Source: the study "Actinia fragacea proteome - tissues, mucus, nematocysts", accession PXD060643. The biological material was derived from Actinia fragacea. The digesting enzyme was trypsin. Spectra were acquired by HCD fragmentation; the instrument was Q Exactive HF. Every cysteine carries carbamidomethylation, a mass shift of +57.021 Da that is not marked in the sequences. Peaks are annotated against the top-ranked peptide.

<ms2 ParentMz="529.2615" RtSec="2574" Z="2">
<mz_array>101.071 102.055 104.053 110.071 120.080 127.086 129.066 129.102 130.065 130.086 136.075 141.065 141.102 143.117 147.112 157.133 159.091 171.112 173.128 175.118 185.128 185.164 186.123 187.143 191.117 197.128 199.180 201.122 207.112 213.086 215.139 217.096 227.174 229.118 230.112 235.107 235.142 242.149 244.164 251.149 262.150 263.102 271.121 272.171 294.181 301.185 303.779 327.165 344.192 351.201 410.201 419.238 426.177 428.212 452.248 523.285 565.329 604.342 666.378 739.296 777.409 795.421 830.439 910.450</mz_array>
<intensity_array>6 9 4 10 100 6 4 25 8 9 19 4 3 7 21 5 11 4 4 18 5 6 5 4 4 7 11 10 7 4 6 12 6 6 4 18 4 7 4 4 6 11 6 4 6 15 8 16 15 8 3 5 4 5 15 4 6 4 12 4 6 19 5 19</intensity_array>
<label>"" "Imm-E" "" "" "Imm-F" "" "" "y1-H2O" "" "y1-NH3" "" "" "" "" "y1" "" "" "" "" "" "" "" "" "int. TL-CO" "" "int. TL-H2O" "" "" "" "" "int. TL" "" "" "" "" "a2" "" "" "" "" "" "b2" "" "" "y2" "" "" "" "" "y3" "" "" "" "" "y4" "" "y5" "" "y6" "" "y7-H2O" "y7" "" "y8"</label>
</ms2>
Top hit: FDETLTGFK
Probability correct: 0.99
Share of listed intensity explained: 49%; Neutral mass: 1056.508 Da